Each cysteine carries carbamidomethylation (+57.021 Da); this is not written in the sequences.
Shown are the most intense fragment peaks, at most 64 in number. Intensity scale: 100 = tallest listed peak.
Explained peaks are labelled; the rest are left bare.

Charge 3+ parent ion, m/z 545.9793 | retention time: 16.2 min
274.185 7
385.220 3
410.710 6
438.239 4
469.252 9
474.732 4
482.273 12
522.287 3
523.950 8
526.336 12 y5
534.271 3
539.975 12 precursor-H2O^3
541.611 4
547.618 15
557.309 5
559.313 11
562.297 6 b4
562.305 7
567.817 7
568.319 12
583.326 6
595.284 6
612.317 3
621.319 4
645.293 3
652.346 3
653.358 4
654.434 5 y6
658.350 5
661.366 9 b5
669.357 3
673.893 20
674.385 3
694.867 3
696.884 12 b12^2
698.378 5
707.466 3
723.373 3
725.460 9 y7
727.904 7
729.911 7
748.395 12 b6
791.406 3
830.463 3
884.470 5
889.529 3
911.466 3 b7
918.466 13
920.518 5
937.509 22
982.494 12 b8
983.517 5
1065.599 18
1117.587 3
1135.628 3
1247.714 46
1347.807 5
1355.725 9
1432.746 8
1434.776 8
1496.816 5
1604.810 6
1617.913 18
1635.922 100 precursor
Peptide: RLYEVSYAKPGKPK
Confidence: 99%
Molecular formula: C76H122N20O20; Calculated monoisotopic mass: 1634.9144 Da; Share of listed intensity explained: 33%; Cleavages seen: 7 of 13; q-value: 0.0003; Protein: Xaa-pro dipeptidyl-peptidase (CCNA_02237, A0A0H3CBJ5); Organism: Caulobacter vibrioides

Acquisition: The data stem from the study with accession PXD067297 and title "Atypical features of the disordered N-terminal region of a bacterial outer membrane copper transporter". The sample originates from Caulobacter vibrioides NA1000. Experimental condition: strain: NA1000; medium: PYE. The sample was digested using trypsin. The instrument in this experiment was timsTOF Pro.